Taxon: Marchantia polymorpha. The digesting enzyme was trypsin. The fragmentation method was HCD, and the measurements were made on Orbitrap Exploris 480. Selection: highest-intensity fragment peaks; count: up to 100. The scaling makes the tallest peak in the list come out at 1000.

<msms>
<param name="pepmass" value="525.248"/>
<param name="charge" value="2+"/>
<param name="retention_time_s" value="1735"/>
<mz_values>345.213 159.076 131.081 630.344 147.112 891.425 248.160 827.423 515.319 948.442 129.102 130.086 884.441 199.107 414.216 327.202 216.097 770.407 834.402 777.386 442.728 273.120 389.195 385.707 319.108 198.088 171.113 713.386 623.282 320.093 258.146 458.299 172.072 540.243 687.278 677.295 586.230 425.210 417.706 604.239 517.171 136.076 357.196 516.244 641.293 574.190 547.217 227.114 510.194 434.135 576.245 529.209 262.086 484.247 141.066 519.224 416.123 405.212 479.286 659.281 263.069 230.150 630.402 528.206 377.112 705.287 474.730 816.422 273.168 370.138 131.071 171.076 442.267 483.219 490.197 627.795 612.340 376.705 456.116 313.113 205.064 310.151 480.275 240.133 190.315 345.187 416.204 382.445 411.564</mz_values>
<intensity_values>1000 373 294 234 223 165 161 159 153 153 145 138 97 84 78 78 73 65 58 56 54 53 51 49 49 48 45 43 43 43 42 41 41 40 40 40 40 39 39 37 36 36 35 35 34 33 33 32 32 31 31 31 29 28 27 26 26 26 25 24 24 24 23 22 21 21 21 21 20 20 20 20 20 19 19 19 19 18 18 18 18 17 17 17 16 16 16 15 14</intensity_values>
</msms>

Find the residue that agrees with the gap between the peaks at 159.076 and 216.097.
Measured gap 57.021 versus residue mass 57.021: a match to glycine (G).

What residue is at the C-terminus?
It is lysine (K).

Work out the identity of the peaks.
{"147.11": "y1 +K", "248.16": "y2 +T", "345.21": "y3 +P", "458.30": "y4 +L", "515.32": "y5 +G", "630.34": "y6 +D", "777.39": "y7 +M(+15.99)", "389.20": "y7²⁺", "834.40": "y8 +G", "417.71": "y8²⁺", "891.43": "y9 +G", "948.44": "y10 +G", "474.73": "y10²⁺", "159.08": "b2 +TG", "216.10": "b3 +G", "273.12": "b4 +G", "705.29": "b8", "129.10": "y1-H2O", "130.09": "y1-NH3", "230.15": "y2-H2O", "327.20": "y3-H2O", "612.34": "y6-H2O", "713.39": "y7-CH4SO", "357.20": "y7-CH4SO²⁺", "770.41": "y8-CH4SO", "385.71": "y8-CH4SO²⁺", "827.42": "y9-CH4SO", "884.44": "y10-CH4SO", "442.73": "y10-CH4SO²⁺", "141.07": "b2-H2O", "198.09": "b3-H2O", "517.17": "b6-H2O", "528.21": "b7-CH4SO", "574.19": "b7-H2O", "641.29": "b8-CH4SO", "687.28": "b8-H2O", "131.08": "a2", "677.30": "a8", "516.24": "p-H2O²⁺", "171.11": "int(GL)", "172.07": "int(GGG)", "199.11": "int(PT)", "205.06": "int(GM(+15.99))", "262.09": "int(GGM(+15.99))", "263.07": "int(M(+15.99)D)", "319.11": "int(GGGM(+15.99))", "320.09": "int(GM(+15.99)D)", "377.11": "int(GGM(+15.99)D)"}

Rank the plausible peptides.
1) TGGGM(+15.99)DGLPTK, probability 0.99